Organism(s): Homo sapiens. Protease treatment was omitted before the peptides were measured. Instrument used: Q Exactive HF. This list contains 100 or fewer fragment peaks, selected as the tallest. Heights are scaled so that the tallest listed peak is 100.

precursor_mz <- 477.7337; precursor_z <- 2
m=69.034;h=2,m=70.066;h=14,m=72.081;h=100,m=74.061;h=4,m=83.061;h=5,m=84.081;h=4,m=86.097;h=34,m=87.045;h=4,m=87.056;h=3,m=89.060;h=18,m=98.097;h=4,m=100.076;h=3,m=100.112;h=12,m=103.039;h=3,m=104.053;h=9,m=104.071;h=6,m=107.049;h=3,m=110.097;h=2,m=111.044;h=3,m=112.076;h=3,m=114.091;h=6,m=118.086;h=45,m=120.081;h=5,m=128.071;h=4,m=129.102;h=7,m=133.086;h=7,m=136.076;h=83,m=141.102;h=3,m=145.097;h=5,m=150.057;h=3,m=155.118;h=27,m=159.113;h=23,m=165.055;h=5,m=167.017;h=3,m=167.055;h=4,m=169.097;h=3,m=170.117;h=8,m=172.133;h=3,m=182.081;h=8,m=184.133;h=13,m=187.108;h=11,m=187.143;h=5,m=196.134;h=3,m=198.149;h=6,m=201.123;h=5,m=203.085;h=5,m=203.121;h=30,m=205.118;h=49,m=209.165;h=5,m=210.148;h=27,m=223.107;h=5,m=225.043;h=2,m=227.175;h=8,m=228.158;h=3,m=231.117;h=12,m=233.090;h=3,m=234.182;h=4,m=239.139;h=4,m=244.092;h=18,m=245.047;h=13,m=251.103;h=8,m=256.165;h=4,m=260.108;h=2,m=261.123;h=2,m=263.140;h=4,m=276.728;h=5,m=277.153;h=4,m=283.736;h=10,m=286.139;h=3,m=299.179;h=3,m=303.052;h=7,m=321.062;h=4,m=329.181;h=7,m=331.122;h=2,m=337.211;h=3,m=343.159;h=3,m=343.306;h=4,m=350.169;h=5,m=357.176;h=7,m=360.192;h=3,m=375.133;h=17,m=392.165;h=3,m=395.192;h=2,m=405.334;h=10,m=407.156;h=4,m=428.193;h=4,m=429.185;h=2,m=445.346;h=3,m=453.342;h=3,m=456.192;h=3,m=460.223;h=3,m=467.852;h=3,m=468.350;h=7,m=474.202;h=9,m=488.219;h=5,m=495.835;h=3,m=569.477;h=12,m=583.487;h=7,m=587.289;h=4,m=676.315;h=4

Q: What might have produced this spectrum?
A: VMAGDIYSV
Est. probability: 95%
Other contenders: none found

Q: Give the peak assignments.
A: y1 at 118.086 | y2 at 205.118 | b2 at 231.117 | b5 at 474.202 | b6 at 587.289 | y1-H2O at 100.076 | y2-H2O at 187.108 | y3-H2O at 350.169 | b5-H2O at 456.192 | a2 at 203.121 | internal-MA at 203.085 | internal-YS-CO at 223.107 | internal-YS-H2O at 233.090 | internal-AGD at 244.092 | internal-YS at 251.103 | internal-MAG at 260.108 | internal-IY at 277.153 | internal-GDI at 286.139 | internal-AGDI at 357.176 | internal-MAGD at 375.133 | immonium V at 72.081 | immonium L/I at 86.097 | immonium M at 104.053 | immonium Y at 136.076

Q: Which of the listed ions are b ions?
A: b2, b5 and b6.